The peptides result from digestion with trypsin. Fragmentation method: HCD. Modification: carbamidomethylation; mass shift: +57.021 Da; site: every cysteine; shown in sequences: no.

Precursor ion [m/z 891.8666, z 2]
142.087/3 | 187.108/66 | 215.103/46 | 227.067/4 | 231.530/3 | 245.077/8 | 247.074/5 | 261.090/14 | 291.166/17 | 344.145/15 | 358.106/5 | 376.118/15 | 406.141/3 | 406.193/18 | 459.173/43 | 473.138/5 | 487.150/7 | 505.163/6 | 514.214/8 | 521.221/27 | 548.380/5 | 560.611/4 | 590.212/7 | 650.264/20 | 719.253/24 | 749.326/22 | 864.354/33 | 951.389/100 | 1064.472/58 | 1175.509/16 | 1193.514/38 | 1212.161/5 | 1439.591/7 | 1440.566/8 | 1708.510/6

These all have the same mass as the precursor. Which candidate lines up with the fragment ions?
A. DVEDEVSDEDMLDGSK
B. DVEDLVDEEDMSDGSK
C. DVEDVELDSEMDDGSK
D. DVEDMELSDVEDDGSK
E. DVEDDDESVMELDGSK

Final answer: D, DVEDMELSDVEDDGSK. The number of matched b and y ions is 6 for A, 6 for B, 7 for C, 15 for D and 6 for E.

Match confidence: 0.99
Assignments:
a2 187.11
b2 215.10
ED-H2O internal 227.07
ED internal 245.08
DM internal 247.07
ME internal 261.09
y3 291.17
b3 344.15
EDM-H2O internal 358.11
EDM internal 376.12
y4 406.19
b4 459.17
EDME internal 505.16
y5 521.22
b5 590.21
y6 650.26
b6 719.25
y7 749.33
y8 864.35
y9 951.39
y10 1064.47
y11-H2O 1175.51
y11 1193.51
y13 1439.59